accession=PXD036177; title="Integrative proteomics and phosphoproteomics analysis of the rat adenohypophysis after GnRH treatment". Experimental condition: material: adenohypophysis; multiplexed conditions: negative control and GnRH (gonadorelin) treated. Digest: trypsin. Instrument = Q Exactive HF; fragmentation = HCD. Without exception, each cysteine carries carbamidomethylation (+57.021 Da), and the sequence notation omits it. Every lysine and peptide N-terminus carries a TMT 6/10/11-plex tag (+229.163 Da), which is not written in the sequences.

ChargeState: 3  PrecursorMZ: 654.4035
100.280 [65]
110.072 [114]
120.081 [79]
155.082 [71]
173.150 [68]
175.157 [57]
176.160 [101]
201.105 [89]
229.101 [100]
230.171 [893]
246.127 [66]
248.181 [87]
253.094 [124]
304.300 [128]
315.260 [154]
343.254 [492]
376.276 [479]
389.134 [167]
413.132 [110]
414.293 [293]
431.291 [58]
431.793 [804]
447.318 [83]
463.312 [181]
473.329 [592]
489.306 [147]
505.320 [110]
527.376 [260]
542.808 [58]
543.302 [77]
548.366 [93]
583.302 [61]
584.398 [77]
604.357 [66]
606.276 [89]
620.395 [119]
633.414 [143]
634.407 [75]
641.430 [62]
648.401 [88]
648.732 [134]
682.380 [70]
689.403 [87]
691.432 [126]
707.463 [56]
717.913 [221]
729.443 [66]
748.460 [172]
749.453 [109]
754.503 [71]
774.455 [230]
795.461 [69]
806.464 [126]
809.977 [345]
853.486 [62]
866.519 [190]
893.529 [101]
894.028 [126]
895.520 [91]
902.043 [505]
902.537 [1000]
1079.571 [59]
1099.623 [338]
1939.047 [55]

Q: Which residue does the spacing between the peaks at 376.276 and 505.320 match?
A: The observed gap, 129.044, agrees with the residue mass of glutamate (E), 129.043.

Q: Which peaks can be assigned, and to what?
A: intact tag = 230.171, a1 = 315.260, b1 = 343.254, y1 = 376.276, b2 = 414.293, y3++ = 431.793, y4++ = 489.306, y2 = 505.320, b3 = 527.376, b4 = 584.398, y6++ = 604.357, parent-H2O+++ = 648.401, parent-NH3+++ = 648.732, y8++ = 689.403, y9++ = 717.913, b6 = 754.503, y10++ = 774.455, y11++ = 809.977, b9 = 1099.623

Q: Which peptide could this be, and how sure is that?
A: LALGGLTEDKEK
Posterior probability: 0.99

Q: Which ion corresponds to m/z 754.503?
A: m/z 754.503: b6, the first 6 residues (LALGGL), charge 1+.

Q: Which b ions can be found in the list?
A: b1, b2, b3, b4, b6 and b9.

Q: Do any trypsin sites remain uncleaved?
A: 1 in total, after K10.

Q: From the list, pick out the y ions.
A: y1, y2, y3, y4, y6, y8, y9, y10 and y11.